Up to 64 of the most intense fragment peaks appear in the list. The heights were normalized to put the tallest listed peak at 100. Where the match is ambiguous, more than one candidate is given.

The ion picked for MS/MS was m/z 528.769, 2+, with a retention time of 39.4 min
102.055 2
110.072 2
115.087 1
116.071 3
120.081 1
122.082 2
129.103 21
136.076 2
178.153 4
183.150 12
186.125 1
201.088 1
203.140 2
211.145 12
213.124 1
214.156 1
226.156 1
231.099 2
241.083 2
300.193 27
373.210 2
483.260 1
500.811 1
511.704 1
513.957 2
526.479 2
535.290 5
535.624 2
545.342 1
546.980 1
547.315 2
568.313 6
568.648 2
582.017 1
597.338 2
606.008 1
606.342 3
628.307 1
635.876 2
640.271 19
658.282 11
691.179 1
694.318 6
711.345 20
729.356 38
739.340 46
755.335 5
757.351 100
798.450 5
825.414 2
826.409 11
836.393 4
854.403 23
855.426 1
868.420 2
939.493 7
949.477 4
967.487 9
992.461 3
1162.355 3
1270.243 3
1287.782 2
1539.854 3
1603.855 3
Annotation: 102.055 [a1], 183.150 [int PL-CO], 203.140 [y2], 211.145 [int PL], 231.099 [a2], 241.083 [b2-H2O], 300.193 [y3], 640.271 [b5-H2O], 658.282 [b5], 729.356 [a6], 739.340 [b6-H2O], 757.351 [b6], 798.450 [y7], 826.409 [a7], 836.393 [b7-H2O], 854.403 [b7], 939.493 [a8], 949.477 [b8-H2O], 967.487 [b8]
ID: EEERNVPLA (99%)
Molecular formula: C44H73N13O17 | Calculated mass: 1055.5247 Da | Explained intensity: 71% | Cleavages seen: 5 of 8 | Source protein: Cyclin-G1 (CCNG1, P51959) | Protein's organism: Homo sapiens

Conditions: Species of origin: Homo sapiens. Recorded for this sample: strain: HCT116; material: colon cancer cells. Which protease was used? None; the peptides were measured undigested. Measured on Orbitrap Fusion Lumos.